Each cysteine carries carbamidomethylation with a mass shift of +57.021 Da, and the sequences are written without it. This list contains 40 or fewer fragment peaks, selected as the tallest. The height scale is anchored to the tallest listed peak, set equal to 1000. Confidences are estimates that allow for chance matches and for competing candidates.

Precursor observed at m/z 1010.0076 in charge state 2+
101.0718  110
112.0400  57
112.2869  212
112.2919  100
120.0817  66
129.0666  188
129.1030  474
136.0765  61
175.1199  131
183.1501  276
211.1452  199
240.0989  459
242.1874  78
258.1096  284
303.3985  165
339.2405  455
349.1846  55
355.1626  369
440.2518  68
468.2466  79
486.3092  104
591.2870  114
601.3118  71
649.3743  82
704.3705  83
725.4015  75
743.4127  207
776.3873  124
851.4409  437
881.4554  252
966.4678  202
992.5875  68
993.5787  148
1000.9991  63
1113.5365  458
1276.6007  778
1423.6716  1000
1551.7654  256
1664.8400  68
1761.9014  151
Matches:
  (+42.01)-SQPLKFYFDFLNQSSR	99%
Chemical formula: C94H135N23O27
Monoisotopic mass: 2017.9898 Da
Error: +5.4 ppm
Share of listed intensity explained: 83%
Cleavages seen: 12 of 15
Protein: GH16740p (GstT4, Q8MRM0)
Protein positions: 2-17
Precursor neutral mass: 2018.001 Da
Stretches of unproven order: S1-Q2, N12-Q13
Ions assigned: {"y11+": 1423.67, "y10+": 1276.60, "b2-H2O+": 240.10, "y9+": 1113.54, "int PLK": 339.24, "y7+": 851.44, "b3+": 355.16, "b2+": 258.11, "int PL-CO": 183.15, "y12+": 1551.77, "y14++": 881.46, "b6+": 743.41, "y8+": 966.47, "int PL": 211.15, "y14+": 1761.90, "y1+": 175.12, "y12++": 776.39, "y5+": 591.29, "Imm-Q": 101.07, "int PLKF": 486.31, "y6+": 704.37, "int PLKFY": 649.37, "b4+": 468.25, "int LK": 242.19, "b6-H2O+": 725.40, "y13+": 1664.84, "a4+": 440.25, "Imm-F": 120.08, "precursor-H2O++": 1001.00, "Imm-Y": 136.08, "y3+": 349.18}

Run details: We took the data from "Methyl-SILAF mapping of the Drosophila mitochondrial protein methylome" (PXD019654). Sample organism: Drosophila melanogaster. The proteins were cleaved with trypsin. Fragmentation | HCD.